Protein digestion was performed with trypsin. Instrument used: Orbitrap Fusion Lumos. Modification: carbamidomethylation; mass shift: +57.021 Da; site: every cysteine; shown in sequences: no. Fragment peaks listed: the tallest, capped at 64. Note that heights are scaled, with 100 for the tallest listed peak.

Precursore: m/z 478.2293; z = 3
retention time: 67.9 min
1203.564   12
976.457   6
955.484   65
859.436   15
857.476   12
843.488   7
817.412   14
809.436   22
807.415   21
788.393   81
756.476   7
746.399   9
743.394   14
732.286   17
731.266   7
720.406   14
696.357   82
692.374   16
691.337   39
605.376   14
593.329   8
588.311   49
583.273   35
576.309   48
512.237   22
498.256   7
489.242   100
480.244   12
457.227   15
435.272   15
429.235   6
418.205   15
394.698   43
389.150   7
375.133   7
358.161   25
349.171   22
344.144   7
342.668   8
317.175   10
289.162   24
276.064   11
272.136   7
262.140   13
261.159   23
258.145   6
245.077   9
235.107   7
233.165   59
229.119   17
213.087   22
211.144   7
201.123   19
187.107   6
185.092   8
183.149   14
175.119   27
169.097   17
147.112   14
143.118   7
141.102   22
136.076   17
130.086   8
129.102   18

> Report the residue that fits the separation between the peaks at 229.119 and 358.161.
Gap: 129.042 | Match: glutamate (E) | Residue mass: 129.043

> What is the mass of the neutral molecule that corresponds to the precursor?
Subtract 1.00728 from the m/z and multiply the result by 3: 1431.666 Da.

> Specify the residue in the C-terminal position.
That is arginine (R).

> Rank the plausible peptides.
IDEVCDLVAENR [confident]

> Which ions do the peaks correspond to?
175.119 y(1); 289.162 y(2); 418.205 y(3); 489.242 y(4); 588.311 y(5); 976.457 y(8); 229.119 b(2); 358.161 b(3); 457.227 b(4); 732.286 b(6); 272.136 y(2)-NH3; 201.123 a(2); 429.235 a(4); 344.144 DEV internal; 375.133 VCD internal; 389.150 EVC internal
Probable second peptide in the scan: FLLAYSDK [z=2] - 147.112 y(1); 261.159 b(2); 262.140 y(2); 349.171 y(3); 512.237 y(4); 583.273 y(5); 696.357 y(6); 809.436 y(7)